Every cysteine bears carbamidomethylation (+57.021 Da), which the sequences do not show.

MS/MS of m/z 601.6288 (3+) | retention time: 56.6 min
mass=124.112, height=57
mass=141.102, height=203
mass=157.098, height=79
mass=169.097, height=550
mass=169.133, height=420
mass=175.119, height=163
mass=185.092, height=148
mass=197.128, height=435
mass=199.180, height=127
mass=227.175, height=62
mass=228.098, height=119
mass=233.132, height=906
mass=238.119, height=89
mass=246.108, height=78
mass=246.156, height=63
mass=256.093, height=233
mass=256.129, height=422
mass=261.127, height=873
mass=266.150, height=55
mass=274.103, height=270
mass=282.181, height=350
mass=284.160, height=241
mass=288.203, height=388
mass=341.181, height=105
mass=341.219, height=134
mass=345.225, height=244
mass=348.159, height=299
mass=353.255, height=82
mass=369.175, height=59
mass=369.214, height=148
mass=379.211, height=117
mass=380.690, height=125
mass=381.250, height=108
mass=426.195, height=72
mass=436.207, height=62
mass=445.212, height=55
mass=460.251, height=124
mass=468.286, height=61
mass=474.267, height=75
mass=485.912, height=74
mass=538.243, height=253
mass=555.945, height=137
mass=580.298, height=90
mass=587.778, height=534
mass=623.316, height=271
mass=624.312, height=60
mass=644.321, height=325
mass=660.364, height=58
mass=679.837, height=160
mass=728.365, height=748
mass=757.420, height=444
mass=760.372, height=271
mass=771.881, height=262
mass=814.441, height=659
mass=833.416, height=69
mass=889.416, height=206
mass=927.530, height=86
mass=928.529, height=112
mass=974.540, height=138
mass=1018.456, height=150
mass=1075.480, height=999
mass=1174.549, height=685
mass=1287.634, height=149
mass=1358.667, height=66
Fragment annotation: 141.10: internal-PA-CO; 157.10: internal-VG; 169.10: internal-PA; 175.12: y1; 185.09: internal-SP; 197.13: b2-CH4SO; 233.13: a2; 238.12: internal-SPA-H2O; 246.16: y2; 256.13: internal-SPA; 261.13: b2; 282.18: internal-PAI; 284.16: b3-CH4SO; 341.22: internal-AIVG; 345.23: y3; 348.16: b3; 369.21: internal-LSPA; 380.69: y6++; 381.25: internal-PAIV; 436.21: y7-H2O++; 445.21: b4; 460.25: y4; 485.91: y13+++; 538.24: y9++; 580.30: parent-CH4SO+++; 587.78: y10++; 623.32: y5; 644.32: y11++; 679.84: y12++; 728.37: y13++; 760.37: y6; 771.88: y14++; 889.42: y7; 1018.46: y8; 1075.48: y9; 1174.55: y10; 1287.63: y11; 1358.67: y12
Top hit: M[Oxidation]LSPAIVGEEHYDVAR
Match probability: 0.99
Modified residues: oxidation on M1 | Elemental formula: C78H123N21O26S | Calculated mass: 1801.8669 Da | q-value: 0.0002 | Neutral mass: 1801.865 Da | Residues whose order the peaks leave open: M1-L2
Looks chimeric with: DGTLGPSVADIR (2+), giving 274.10: b3; 288.20: y2; 474.27: y4; 660.36: y6; 757.42: y7; 814.44: y8; 927.53: y9

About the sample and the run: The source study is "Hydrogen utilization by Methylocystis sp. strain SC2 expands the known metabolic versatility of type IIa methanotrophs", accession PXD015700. The origin of the sample is Methylocystis hydrogenophila. Cell pellets lysed by sonication in 2% sodium deoxycholate with TCEP at 95 °C, alkylated with iodoacetamide, digested with LysC and trypsin, SDC removed with TFA, C18 desalted; label-free LC-MS/MS on Q Exactive. Sample details: strain: SC2; material: cells. The proteins underwent trypsin digestion. Mass spectrometer used: Q Exactive.